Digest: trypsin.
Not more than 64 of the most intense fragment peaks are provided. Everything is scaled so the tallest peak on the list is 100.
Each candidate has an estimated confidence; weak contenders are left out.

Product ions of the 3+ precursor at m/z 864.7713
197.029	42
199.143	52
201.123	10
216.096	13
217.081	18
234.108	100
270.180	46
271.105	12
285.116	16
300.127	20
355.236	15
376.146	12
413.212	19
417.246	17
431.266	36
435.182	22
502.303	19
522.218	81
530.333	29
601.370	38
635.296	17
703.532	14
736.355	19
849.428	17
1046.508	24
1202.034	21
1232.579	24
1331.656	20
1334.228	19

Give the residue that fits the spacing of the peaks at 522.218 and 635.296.
Here the gap is 113.078, a match for leucine or isoleucine (L/I) with its residue mass of 113.084.

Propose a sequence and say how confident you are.
#1 VVAFLASEDGGWVNGQIITISGGSSQ, confident

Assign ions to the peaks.
mz,ion
234.108,y2
435.182,y5
522.218,y6
635.296,y7
736.355,y8
849.428,y9
199.143,b2
270.180,b3
417.246,b4
530.333,b5
601.370,b6
1046.508,b11
1232.579,b12
1331.656,b13
216.096,y2-H2O
217.081,y2-NH3
201.123,int(IS)
300.127,int(NGQ)
355.236,int(QII)
413.212,int(NGQI)
431.266,int(VAFL)

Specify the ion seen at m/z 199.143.
m/z 199.143 represents b2, namely the first 2 residues (VV), charge 1+.

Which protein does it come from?
Putative tetrahydroxynaphthalene reductase (teh, A7DWM4), residues 243 to 268.

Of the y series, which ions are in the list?
y2, y5, y6, y7, y8 and y9.